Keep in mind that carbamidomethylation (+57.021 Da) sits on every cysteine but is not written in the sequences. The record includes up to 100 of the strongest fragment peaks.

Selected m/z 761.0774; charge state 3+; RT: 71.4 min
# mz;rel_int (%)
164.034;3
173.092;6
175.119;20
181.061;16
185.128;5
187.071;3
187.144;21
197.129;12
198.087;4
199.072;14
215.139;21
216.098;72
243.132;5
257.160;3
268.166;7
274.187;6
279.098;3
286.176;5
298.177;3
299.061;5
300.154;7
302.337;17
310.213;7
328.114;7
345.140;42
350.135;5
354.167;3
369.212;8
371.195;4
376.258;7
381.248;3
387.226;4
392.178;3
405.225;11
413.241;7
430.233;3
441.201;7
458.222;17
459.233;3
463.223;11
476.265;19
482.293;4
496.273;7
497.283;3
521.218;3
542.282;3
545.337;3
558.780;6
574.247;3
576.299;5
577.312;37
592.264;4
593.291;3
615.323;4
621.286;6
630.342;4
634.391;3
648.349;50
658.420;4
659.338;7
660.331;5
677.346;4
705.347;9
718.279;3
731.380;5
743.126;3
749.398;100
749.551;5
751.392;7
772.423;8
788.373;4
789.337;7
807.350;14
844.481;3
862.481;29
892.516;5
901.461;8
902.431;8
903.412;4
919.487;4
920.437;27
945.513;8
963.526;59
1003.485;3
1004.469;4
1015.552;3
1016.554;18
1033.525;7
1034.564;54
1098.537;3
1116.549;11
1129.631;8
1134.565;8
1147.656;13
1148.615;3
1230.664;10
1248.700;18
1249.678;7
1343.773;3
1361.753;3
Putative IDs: {"SQELYDALITIATLTATAMVR": "99%"}
Modifications: none | Matched intensity: 77% | Bond coverage: 18 of 20 | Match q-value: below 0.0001 | Order not shown by the fragments: S1-Q2, D6-A7
Fragment ions: y1 at 175.119, y2 at 274.187, y3 at 405.225, y4 at 476.265, y5 at 577.312, y6 at 648.349, y7 at 749.398, y8 at 862.481, y9 at 963.526, y10 at 1034.564, y11 at 1147.656, y12 at 1248.700, b2 at 216.098, b3 at 345.140, b4 at 458.222, b5 at 621.286, b7 at 807.350, b8 at 920.437, b9 at 1033.525, b10 at 1134.565, y2-NH3 at 257.160, y4-NH3 at 459.233, y6-H2O at 630.342, y7-H2O at 731.380, y9-H2O at 945.513, y10-H2O at 1016.554, y11-H2O at 1129.631, y13-H2O at 1343.773, b2-H2O at 198.087, b2-NH3 at 199.072, b3-NH3 at 328.114, b4-NH3 at 441.201, b7-H2O at 789.337, b8-H2O at 902.431, b8-NH3 at 903.412, b10-H2O at 1116.549, a5 at 593.291, internal-AT at 173.092, internal-AL at 185.128, internal-DA at 187.071, internal-IT-CO at 187.144, internal-IT-H2O at 197.129, internal-IT at 215.139, internal-EL at 243.132, internal-TIA-H2O at 268.166, internal-YD at 279.098, internal-TIA at 286.176, internal-DAL at 300.154, internal-YDA at 350.135, internal-TIAT at 387.226, internal-DALI at 413.241

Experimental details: Sample: Giardia duodenalis assemblage B. Sample details: strain: WBC6; material: trophozoites; genotype: wild type (untransfected); medium: modified TYI-S-33. Digest: trypsin. Note that the data were acquired on Q Exactive HF with HCD fragmentation.